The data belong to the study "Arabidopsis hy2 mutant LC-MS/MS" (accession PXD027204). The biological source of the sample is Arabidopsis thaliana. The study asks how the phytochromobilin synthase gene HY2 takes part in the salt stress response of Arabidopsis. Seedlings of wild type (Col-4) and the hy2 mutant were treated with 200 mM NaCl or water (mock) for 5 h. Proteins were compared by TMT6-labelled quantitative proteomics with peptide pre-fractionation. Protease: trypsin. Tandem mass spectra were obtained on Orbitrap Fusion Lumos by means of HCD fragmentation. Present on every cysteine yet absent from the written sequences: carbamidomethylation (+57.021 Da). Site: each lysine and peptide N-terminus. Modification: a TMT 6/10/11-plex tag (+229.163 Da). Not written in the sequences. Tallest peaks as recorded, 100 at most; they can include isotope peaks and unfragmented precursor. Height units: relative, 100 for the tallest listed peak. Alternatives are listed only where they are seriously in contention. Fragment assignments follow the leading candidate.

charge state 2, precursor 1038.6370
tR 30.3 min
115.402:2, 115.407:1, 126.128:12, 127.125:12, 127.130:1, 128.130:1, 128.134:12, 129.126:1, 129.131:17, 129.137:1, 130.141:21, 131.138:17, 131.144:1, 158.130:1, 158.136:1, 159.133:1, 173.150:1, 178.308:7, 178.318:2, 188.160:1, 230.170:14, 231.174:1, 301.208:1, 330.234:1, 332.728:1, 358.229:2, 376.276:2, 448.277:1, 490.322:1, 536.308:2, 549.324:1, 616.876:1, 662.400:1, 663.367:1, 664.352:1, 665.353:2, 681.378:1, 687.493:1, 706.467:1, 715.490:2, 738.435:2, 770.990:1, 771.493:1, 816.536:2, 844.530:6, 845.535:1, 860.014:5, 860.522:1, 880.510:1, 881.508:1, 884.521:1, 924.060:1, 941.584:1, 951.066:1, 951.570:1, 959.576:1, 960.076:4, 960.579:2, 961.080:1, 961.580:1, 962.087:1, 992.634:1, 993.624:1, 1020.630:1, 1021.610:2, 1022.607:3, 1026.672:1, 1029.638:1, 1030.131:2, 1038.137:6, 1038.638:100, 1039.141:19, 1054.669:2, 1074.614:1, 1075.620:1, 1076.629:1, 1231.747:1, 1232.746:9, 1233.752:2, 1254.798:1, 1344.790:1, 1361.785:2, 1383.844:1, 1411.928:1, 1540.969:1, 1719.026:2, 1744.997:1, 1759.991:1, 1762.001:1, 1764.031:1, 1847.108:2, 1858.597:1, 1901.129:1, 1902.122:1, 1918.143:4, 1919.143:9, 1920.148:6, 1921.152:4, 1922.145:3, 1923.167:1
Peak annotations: 376.276 (y1 +K) | 536.308 (y2 +C) | 665.353 (y3 +E) | 1022.607 (y4 +K) | 1232.746 (y6 +PL) | 616.876 (y6++) | 1361.785 (y7 +E) | 358.229 (b1 +Q) | 715.490 (b2 +K) | 844.530 (b3 +E) | 941.584 (b4 +P) | 1054.669 (b5 +L) | 1411.928 (b6 +K) | 706.467 (b6++) | 1540.969 (b7 +E) | 770.990 (b7++) | 330.234 (a1) | 687.493 (a2) | 816.536 (a3) | 1026.672 (a5) | 1029.638 (parent-H2O++) | 1030.131 (parent-NH3++) | 1038.638 (parent++) | 230.170 (whole tag) | 126.128 (reporter) | 127.125 (reporter) | 127.130 (reporter) | 128.130 (reporter) | 128.134 (reporter) | 129.126 (reporter) | 129.131 (reporter) | 129.137 (reporter) | 130.141 (reporter) | 131.138 (reporter) | 131.144 (reporter) | 231.174 (whole tag M+1) | 771.493 (b7++ M+1) | 845.535 (b3 M+1) | 1039.141 (parent++ M+1) | 1233.752 (y6 M+1)
Likeliest peptide: QKEPLKECK
Reliability: secure, 99%
Molecular formula: C81[13C]16H166N18[15N]4O24S
Theoretical neutral mass: 2075.2584 Da
Mass error: +0.5 ppm
Matched intensity: 74%
Backbone bonds with an ion: 8 of 8
Neutral mass: 2075.259 Da
Order taken from the database: none